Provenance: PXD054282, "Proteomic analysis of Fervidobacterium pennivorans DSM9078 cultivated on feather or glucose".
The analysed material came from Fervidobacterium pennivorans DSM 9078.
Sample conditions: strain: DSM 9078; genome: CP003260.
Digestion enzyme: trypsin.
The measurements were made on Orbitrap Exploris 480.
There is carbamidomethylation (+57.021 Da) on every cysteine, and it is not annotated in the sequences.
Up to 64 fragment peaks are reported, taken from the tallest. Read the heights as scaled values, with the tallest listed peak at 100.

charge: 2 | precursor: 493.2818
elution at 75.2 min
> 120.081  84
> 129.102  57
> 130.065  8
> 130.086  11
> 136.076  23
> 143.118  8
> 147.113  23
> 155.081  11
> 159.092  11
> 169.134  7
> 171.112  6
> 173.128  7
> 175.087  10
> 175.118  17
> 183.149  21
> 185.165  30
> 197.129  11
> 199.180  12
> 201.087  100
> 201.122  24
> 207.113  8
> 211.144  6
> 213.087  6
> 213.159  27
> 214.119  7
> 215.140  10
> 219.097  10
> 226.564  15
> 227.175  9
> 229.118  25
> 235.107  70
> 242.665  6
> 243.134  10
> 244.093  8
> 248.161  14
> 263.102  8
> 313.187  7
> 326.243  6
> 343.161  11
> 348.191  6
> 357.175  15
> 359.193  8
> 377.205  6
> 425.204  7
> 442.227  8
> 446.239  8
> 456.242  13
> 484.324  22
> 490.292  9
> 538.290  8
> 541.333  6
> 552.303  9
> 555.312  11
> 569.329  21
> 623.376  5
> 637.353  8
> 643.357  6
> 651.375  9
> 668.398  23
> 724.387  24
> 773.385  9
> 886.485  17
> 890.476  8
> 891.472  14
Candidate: VLIENVVEA
Probability: 99%
Alternatives: none found
Modifications: none | Precursor mass error: -0.1 ppm | Matched intensity: 30% | Bond coverage: 6 of 8 | Protein match: (E)-4-hydroxy-3-methyl-but-2-enyl pyrophosphate reductase (Ferpe_1885, H9UEJ1) | Protein positions: 435-443 | Organism: Fervidobacterium pennivorans | Neutral mass: 984.549 Da | Specificity: one end was not made by the enzyme | Residues the ladder does not order: E4-N5, E8-A9
Labelled peaks: 185.165 is a2 | 201.087 is y2-H2O | 213.159 is b2 | 219.097 is y2 | 313.187 is int. NVV | 326.243 is b3 | 343.161 is int. ENV | 357.175 is int. IEN | 442.227 is int. ENVV | 456.242 is int. IENV | 541.333 is a5 | 552.303 is b5-NH3 | 569.329 is b5 | 651.375 is b6-NH3 | 668.398 is b6 | 886.485 is y8